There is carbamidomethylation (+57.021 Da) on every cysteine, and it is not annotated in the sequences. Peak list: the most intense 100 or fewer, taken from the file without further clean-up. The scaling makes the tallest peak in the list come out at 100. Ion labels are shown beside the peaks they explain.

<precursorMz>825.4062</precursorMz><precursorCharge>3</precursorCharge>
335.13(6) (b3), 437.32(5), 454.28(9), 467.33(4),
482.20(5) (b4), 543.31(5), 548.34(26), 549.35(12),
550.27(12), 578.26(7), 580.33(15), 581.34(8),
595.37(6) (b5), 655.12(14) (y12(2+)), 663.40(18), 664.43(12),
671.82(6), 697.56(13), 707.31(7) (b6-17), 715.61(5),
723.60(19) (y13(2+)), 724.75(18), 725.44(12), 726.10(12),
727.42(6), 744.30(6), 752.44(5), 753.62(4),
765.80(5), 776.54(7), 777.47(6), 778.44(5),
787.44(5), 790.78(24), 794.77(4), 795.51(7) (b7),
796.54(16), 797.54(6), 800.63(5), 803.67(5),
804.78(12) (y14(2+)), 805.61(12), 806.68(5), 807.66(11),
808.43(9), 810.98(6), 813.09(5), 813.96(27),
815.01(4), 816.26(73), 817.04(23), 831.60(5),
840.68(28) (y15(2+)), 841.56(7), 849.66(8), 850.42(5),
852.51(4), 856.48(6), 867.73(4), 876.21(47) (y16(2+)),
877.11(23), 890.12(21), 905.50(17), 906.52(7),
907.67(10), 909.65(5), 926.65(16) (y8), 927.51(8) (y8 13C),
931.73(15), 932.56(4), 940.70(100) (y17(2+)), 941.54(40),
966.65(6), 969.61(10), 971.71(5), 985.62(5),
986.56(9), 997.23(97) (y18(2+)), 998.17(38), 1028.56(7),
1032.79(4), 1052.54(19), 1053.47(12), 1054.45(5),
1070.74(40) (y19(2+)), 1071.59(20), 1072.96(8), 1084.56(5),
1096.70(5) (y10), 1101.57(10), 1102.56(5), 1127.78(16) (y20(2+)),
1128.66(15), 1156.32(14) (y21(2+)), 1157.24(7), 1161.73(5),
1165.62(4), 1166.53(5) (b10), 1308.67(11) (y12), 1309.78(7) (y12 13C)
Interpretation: YGNFLEAAYHPDGLSVVTYMVK, very strong
PTMs: none | Chemical formula: C115H168N26O33S | Calculated mass: 2473.1988 Da | Mass error: -0.8 ppm | Bonds covered: 12 of 21 | Neutral mass: 2473.197 Da | Order taken from the database: P11-D12, G13-L14, S15-K22

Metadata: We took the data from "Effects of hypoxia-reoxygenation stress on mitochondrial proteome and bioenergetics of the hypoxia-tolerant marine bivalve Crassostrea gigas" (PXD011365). organism=Magallana gigas. Experimental condition: material: gill mitochondria; extract: phosphoprotein-enriched mitochondrial proteins. Protein cleavage by trypsin. Low-resolution MS/MS; allow 0.5 m/z on fragment masses.